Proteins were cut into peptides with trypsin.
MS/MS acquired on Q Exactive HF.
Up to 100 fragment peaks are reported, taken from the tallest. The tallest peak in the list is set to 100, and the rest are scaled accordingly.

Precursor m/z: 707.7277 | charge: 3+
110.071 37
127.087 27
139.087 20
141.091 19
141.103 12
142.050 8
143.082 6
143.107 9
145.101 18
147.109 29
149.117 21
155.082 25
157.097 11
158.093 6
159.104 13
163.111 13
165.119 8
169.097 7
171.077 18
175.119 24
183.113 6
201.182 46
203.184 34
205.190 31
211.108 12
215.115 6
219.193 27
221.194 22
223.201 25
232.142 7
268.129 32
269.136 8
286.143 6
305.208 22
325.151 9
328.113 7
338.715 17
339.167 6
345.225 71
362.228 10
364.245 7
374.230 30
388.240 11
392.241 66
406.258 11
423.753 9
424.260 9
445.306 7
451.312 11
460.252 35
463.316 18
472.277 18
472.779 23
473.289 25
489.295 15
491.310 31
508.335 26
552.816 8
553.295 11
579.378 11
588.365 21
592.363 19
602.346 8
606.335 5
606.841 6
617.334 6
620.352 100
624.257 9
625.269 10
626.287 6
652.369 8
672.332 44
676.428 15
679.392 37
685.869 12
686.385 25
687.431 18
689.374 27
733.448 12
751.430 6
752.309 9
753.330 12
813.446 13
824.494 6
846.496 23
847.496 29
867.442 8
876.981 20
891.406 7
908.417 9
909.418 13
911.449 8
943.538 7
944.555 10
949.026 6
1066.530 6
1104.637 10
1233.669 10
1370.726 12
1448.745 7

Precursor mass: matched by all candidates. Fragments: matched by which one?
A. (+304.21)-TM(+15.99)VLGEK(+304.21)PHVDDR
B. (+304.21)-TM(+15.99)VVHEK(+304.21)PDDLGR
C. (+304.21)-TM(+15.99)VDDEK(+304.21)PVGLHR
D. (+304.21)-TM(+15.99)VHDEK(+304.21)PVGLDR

The peptide is (+304.21)-TM(+15.99)VVHEK(+304.21)PDDLGR (B).

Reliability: 0.90
Peak identities: 110.071 immonium H, 158.093 y1-NH3, 175.119 y1, 215.115 y2-NH3, 232.142 y2, 345.225 y3, 406.258 b1, 460.252 y4, 489.295 b2-CH4SO, 552.816 y7^2+, 553.295 b2, 588.365 b3-CH4SO, 617.334 y8^2+, 652.369 b3, 672.332 y6, 685.869 y9^2+, 687.431 b4-CH4SO, 751.430 b4, 824.494 b5-CH4SO, 1104.637 y7, 1233.669 y8, 1370.726 y9